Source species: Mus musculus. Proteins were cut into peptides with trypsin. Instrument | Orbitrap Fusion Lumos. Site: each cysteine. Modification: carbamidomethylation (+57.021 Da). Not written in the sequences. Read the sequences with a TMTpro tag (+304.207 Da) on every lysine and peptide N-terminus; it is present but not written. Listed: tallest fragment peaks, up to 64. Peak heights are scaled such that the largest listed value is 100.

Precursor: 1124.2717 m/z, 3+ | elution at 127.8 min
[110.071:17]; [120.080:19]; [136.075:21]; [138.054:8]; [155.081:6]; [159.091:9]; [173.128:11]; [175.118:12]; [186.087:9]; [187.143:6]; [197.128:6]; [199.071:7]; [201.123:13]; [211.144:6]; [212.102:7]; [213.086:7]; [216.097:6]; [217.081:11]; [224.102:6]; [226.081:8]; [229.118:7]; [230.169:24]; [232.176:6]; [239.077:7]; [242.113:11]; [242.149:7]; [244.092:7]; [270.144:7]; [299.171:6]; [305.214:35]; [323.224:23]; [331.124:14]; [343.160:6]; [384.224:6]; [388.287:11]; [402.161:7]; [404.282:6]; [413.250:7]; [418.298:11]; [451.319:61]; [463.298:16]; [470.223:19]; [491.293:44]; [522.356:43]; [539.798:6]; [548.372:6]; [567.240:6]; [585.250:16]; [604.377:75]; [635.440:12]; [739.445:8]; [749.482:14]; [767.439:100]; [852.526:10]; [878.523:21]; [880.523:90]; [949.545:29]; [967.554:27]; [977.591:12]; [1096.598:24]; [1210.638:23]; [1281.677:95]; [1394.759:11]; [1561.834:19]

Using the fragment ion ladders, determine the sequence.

The precursor's neutral mass is 3369.793 Da, given m/z 1124.2717 and charge 3+.

y ions in order from the C-terminus, measured from water plus a proton (19.018):
y1 451.319: +432.301 = K(+304.21)
y2 522.356: +71.037 = A
y3 635.440: +113.084 = L/I
y4 749.482: +114.042 = N
y5 878.523: +129.041 = E
y6 977.591: +99.068 = V
y ion 1561.834: +584.243 = a gap that this step does not resolve
Taking the last y ion from MH+ leaves 1808.97 = a gap that this step does not resolve

b ladder (N-terminus first), start = proton (1.007):
b1 491.293: +490.286 = W with the terminal +304.21
b2 604.377: +113.084 = L/I
b3 767.439: +163.062 = Y
b4 880.523: +113.084 = L/I
b5 967.554: +87.031 = S
b6 1096.598: +129.044 = E
b7 1210.638: +114.040 = N
b8 1281.677: +71.039 = A
b9 1394.759: +113.082 = L/I

Across the two ladders, b 1394.759 to the complement of y 1561.834: 415.21 = a gap that this step does not resolve

Together the steps give WLYLSENAL<gap 415.21><gap 584.243>VENLAK, with each open stretch written as its mass. L = Leu or Ile.

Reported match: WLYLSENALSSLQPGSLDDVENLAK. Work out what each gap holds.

415.21: SSLQ, 415.207 by calculation
584.243: PGSLDD, 584.244 by calculation
Whole peptide: calculated 3369.795 Da, measured 3369.793.

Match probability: 99%
Peaks accounted for: 136.075 = imm Y; 155.081 = internal PG; 159.091 = imm W; 173.128 = internal LS-CO; 186.087 = internal NA; 199.071 = internal SE-H2O; 201.123 = internal LS; 216.097 = internal EN-CO; 217.081 = internal SE; 224.102 = internal PGS-H2O; 226.081 = internal EN-H2O; 229.118 = internal LD; 242.113 = internal PGS; 242.149 = internal LQ; 244.092 = internal EN; 299.171 = internal NAL; 305.214 = tag ion; 331.124 = internal SEN; 343.160 = internal VEN; 402.161 = internal SENA; 451.319 = y1; 463.298 = a1; 470.223 = internal PGSLD; 491.293 = b1; 522.356 = y2; 585.250 = internal PGSLDD; 604.377 = b2; 635.440 = y3; 739.445 = a3; 749.482 = y4; 767.439 = b3; 852.526 = a4; 878.523 = y5; 880.523 = b4; 949.545 = b5-H2O; 967.554 = b5; 977.591 = y6; 1096.598 = b6; 1210.638 = b7; 1281.677 = b8; 1394.759 = b9; 1561.834 = y12